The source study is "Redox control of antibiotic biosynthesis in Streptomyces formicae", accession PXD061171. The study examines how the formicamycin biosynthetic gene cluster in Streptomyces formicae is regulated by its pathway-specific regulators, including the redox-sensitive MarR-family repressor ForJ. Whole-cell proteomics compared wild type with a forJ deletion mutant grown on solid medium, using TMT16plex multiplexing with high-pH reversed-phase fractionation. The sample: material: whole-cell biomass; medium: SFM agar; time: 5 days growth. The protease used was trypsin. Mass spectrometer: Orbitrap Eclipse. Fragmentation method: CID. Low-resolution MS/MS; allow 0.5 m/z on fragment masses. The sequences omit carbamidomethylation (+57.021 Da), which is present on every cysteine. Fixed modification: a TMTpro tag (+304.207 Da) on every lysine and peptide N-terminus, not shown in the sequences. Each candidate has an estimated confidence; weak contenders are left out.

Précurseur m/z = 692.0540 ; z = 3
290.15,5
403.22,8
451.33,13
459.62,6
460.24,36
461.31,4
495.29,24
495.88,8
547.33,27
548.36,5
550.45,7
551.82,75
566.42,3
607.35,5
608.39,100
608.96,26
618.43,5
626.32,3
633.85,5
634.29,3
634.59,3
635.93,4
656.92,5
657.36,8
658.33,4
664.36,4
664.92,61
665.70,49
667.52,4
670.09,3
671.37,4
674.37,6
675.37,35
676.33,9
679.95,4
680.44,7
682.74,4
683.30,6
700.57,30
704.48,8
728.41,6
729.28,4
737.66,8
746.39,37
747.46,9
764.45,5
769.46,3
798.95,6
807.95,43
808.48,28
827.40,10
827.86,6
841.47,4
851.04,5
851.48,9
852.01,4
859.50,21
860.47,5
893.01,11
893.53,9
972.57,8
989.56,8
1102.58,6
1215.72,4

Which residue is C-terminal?
R (arginine).

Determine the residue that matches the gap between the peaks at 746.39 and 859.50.
The two peaks differ by 113.11; this matches leucine or isoleucine (L/I), residue mass 113.08.

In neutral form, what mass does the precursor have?
2073.140 Da; that is (m/z − 1.00728) times 3.

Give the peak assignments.
290.15: y2+, 403.22: y3+, 460.24: y4+, 547.33: y5+, 675.37: y6+, 746.39: y7+, 859.50: y8+, 972.57: y9+, 989.56: b8+, 495.29: b8++, 1102.58: b9+, 551.82: b9++, 1215.72: b10+, 608.39: b10++, 664.92: b11++, 700.57: b12++, 764.45: b13++, 807.95: b14++, 893.01: b16++, 657.36: y6-H2O+, 728.41: y7-H2O+, 841.47: y8-H2O+, 798.95: b14-H2O++, 827.40: b15-H2O++, 704.48: a5+, 548.36: y5+ isotope, 676.33: y6+ isotope, 747.46: y7+ isotope, 860.47: y8+ isotope

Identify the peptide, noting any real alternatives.
LAAGDADALLLAQSGLDR, 0.99